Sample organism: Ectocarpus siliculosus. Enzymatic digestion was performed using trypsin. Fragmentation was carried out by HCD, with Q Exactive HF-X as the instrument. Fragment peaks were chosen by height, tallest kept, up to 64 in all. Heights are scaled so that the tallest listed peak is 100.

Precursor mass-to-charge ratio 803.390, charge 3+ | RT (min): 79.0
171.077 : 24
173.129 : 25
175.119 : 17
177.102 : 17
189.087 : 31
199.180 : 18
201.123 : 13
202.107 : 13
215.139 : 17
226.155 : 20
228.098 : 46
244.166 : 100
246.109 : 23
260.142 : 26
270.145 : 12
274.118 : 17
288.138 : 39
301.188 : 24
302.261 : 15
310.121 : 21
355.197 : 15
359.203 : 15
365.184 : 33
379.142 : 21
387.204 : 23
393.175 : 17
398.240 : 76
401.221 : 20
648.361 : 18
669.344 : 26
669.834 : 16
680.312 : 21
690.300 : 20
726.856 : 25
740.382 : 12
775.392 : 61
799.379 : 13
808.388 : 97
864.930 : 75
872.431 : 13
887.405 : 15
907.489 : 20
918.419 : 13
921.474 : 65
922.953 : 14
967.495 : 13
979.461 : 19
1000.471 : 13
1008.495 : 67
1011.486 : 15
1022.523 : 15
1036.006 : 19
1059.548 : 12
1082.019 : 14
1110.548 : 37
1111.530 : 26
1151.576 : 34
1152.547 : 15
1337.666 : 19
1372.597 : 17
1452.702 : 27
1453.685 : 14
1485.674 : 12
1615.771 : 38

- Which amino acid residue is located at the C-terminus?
  Lysine (K)

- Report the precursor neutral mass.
  2407.148 Da, obtained as 3 × (m/z − 1.00728).

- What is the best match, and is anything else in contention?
  STGFC[Propionamide]LIYDSVEDMKKFEPK 90%

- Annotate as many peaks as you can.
  b_2-H2O = 171.077; b_2 = 189.087; y_2-H2O = 226.155; b_3-H2O = 228.098; y_2 = 244.166; b_3 = 246.109; internal MK = 260.142; internal C[Propionamide]L = 288.138; y_3-H2O = 355.197; a_4 = 365.184; internal GFC[Propionamide] = 379.142; b_4 = 393.175; internal C[Propionamide]LI = 401.221; y_11++ = 669.344; b_6 = 680.312; y_12++ = 726.856; b_7-H2O = 775.392; y_13-H2O++ = 799.379; y_13++ = 808.388; y_14++ = 864.930; y_15++ = 921.474; y_16++ = 1008.495; y_8 = 1022.523; y_17++ = 1082.019; y_18++ = 1110.548; y_9 = 1151.576; y_19-NH3++ = 1152.547; y_11 = 1337.666; y_12 = 1452.702; y_13 = 1615.771